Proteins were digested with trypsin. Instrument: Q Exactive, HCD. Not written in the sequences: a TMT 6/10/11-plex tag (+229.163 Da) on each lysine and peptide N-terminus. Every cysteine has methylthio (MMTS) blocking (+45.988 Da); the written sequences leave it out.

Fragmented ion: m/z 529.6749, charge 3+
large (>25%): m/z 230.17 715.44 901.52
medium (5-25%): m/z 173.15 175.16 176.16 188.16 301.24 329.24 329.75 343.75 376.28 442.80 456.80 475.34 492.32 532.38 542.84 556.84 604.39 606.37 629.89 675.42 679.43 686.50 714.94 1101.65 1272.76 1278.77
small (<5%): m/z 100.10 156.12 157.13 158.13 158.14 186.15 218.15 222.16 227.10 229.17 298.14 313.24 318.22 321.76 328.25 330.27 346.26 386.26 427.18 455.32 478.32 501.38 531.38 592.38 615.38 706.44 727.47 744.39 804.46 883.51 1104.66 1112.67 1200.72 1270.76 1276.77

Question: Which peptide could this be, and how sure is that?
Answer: VKPEAEVK
Estimated confidence: 99%
Competing matches: none close

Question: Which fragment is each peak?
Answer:
m/z 230.17: tag ion
m/z 298.14: int. PEA
m/z 301.24: a1
m/z 329.24: b1
m/z 343.75: b2^2
m/z 376.28: y1
m/z 427.18: int. PEAE
m/z 456.80: b4^2
m/z 475.34: y2
m/z 492.32: b5^2
m/z 556.84: b6^2
m/z 604.39: y3
m/z 606.37: b7^2
m/z 629.89: y7^2
m/z 675.42: y4
m/z 686.50: b2
m/z 804.46: y5
m/z 883.51: y6-H2O
m/z 901.52: y6
m/z 1112.67: b6

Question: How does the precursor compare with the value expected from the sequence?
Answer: A theoretical m/z of 529.6743 puts the error at +1.1 ppm.

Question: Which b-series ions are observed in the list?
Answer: b1, b2, b4, b5, b6 and b7.

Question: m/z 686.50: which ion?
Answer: The ion b2 gives the peak at m/z 686.50; it corresponds to the first 2 residues (VK), charge 1+.

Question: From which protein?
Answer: Titin (O97770), residues 112 to 119.